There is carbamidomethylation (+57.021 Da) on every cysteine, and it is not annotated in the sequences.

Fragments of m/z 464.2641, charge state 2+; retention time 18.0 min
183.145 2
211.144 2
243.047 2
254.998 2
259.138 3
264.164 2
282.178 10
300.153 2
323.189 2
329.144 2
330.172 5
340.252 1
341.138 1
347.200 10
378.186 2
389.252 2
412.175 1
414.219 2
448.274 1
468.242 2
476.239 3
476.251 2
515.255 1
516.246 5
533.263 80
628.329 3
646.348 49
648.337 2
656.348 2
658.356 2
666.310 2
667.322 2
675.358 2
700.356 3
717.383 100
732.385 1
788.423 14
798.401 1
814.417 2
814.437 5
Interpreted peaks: 347.200 -> y3; 476.251 -> y4; 533.263 -> y5; 646.348 -> y6; 717.383 -> y7; 788.423 -> y8; 211.144 -> b2; 282.178 -> b3; 259.138 -> y2-NH3; 330.172 -> y3-NH3; 515.255 -> y5-H2O; 516.246 -> y5-NH3; 628.329 -> y6-H2O; 700.356 -> y7-NH3; 264.164 -> b3-H2O; 183.145 -> a2; 300.153 -> internal IGE
Candidate: [Delta:H(2)C(2)]-LAAIGEATR
Match confidence: fairly high, 85%
Modifications: an acetaldehyde adduct on the N-terminus | Calculated mass: 926.5185 Da | Error: -5.3 ppm | Explained intensity: 86% | Protein match: Plectin (PLEC, Q15149) | Protein positions: 1976-1984 | Taxon: Homo sapiens | Neutral mass: 926.514 Da | Stretches of unproven order: A7-R9

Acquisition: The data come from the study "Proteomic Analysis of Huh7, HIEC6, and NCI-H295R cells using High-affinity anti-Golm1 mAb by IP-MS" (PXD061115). Sample species: Homo sapiens. Sample conditions: strain: HIEC-6; treatment: control IgG pull-down; extract: immunoprecipitation. The protease used was trypsin. The peptides were measured on Bruker Daltonics timsTOF series.